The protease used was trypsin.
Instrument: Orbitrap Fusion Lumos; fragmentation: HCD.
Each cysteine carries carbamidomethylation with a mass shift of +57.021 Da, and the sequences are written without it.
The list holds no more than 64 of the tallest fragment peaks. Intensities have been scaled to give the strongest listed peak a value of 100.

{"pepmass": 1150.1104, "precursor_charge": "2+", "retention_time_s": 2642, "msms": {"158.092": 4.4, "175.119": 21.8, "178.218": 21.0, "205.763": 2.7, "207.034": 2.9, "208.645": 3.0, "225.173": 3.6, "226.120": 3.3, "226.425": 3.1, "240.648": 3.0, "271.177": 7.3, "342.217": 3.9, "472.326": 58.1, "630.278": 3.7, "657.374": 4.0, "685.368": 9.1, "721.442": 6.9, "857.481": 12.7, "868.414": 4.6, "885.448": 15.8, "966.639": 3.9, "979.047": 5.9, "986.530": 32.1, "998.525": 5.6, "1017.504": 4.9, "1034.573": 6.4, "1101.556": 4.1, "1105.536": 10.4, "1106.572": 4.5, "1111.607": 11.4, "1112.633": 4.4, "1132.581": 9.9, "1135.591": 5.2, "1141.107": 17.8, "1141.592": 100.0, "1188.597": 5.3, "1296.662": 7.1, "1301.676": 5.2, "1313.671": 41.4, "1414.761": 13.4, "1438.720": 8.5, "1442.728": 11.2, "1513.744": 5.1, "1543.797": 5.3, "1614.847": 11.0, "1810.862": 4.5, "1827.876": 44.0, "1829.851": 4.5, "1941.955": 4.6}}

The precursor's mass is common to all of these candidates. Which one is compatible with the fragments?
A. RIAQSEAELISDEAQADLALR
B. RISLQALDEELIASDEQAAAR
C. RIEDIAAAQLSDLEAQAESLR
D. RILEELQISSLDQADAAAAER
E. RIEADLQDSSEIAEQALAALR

RIAQSEAELISDEAQADLALR, listed as A. Number of matched b and y ions: 18 for A, 2 for B, 1 for C, 2 for D and 1 for E.

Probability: 90%
Ions assigned: 158.092 -> y1-NH3, 175.119 -> y1, 271.177 -> y2-NH3, 342.217 -> y3-NH3, 472.326 -> y4, 657.374 -> a6, 685.368 -> b6, 857.481 -> y8, 868.414 -> b8-NH3, 885.448 -> b8, 986.530 -> y9, 998.525 -> b9, 1101.556 -> y10, 1111.607 -> b10, 1141.107 -> parent-H2O++, 1141.592 -> parent-NH3++, 1188.597 -> y11, 1296.662 -> b12-NH3, 1301.676 -> y12, 1313.671 -> b12, 1414.761 -> y13, 1442.728 -> b13, 1513.744 -> b14, 1543.797 -> y14, 1614.847 -> y15, 1810.862 -> b17-NH3, 1827.876 -> b17, 1941.955 -> y18-NH3